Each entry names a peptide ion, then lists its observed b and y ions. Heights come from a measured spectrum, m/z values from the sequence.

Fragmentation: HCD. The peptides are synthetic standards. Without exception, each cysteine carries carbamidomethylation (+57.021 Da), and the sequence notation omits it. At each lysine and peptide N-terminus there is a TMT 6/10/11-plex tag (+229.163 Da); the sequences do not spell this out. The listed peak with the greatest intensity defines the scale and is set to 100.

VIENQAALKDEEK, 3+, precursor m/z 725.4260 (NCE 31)
329.239 90 b1
376.276 40 y1
442.323 50 b2
505.318 30 y2
553.827 30 y5(2+)
571.365 40 b3
610.369 20 y6(2+)
634.361 70 y3
645.887 30 y7(2+)
681.406 20 y8(2+)
685.408 20 b4
713.445 40 b9(2+)
745.435 10 y9(2+)
749.388 50 y4
770.959 90 b10(2+)
802.456 50 y10(2+)
813.467 20 b5
835.480 20 b11(2+)
866.978 50 y11(2+)
884.504 30 b6
900.001 30 b12(2+)
923.520 100 y12(2+)
955.541 30 b7
1068.625 10 b8
1106.646 20 y5
1219.730 10 y6
1290.767 10 y7

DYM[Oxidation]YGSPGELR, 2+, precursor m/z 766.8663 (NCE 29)
175.119 51 y1
288.203 100 y2
345.197 59 b1
508.260 26 b2
571.320 21 y5
655.296 7 b3
658.352 6 y6
715.373 20 y7
818.359 5 b4
878.437 21 y8
962.413 23 b6
1025.472 4 y9
1188.535 6 y10
1245.530 12 b9

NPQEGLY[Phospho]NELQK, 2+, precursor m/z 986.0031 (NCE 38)
344.213 100 b1
376.276 41 y1
441.266 6 b2
504.334 23 y2
569.324 13 b3
617.418 15 y3
698.367 13 b4
746.461 5 y4
755.389 7 b5
814.400 2 y11(2+)
860.504 7 y5
868.473 6 b6
1103.534 3 y6
1111.502 1 b7
1216.618 1 y7
1225.545 1 b8
1273.639 5 y8
1354.588 1 b9
1627.793 1 y11

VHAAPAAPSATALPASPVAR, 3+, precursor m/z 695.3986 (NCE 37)
175.119 20 y1
233.652 3 b2(2+)
246.156 2 y2
269.171 6 b3(2+)
304.690 15 b4(2+)
329.239 8 b1
349.203 6 y7(2+)
353.216 6 b5(2+)
388.734 26 b6(2+)
424.253 29 b7(2+)
442.277 5 y4
466.298 9 b2
472.779 3 b8(2+)
516.295 7 b9(2+)
529.309 8 y5
537.335 21 b3
551.814 3 b10(2+)
600.346 9 y6
602.338 3 b11(2+)
608.372 60 b4
690.386 3 y15(2+)
697.399 100 y7
705.424 3 b5
776.462 16 b6
810.483 17 y8
847.499 50 b7
881.520 14 y9
982.568 11 y10
1053.605 5 y11
1140.637 6 y12
1237.690 12 y13

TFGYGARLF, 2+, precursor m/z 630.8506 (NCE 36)
166.086 14 y1
279.170 12 y2
331.218 34 b1
435.271 4 y3
478.286 19 b2
491.769 100 b7(2+)
506.309 3 y4
535.308 37 b3
548.311 14 b8(2+)
563.330 12 y5
698.371 40 b4
726.393 8 y6
755.393 65 b5
783.415 39 y7
826.430 40 b6
930.483 59 y8

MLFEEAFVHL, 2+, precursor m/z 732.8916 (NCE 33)
269.161 100 y2
361.211 6 b1
368.229 11 y3
474.295 7 b2
515.298 3 y4
586.335 3 y5
621.363 7 b3
667.344 21 b9(2+)
715.377 1 y6
750.406 10 b4
879.448 21 b5
950.485 48 b6
991.488 1 y8
1097.554 58 b7
1104.572 1 y9
1196.622 47 b8

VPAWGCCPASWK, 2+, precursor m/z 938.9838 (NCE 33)
329.239 100 b1
376.276 25 y1
426.291 3 b2
497.328 11 b3
562.355 14 y2
569.273 1 y7(2+)
649.387 15 y3
683.408 8 b4
690.823 6 y9(2+)
720.424 3 y4
740.429 3 b5
774.868 30 y11(2+)
817.477 34 y5
977.508 11 y6
1060.491 5 b7
1137.538 4 y7
1194.560 15 y8
1228.580 2 b9
1315.612 2 b10
1380.639 5 y9
1451.676 2 y10
1548.729 28 y11

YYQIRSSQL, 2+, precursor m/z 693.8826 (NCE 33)
132.102 5 y1
260.160 14 y2
347.193 5 y3
393.234 80 b1
434.225 5 y4
477.274 73 b5(2+)
520.790 20 b6(2+)
556.297 39 b2
564.306 29 b7(2+)
590.326 18 y5
628.335 100 b8(2+)
684.355 93 b3
703.410 20 y6
797.440 41 b4
831.468 23 y7
994.532 61 y8
1127.605 4 b7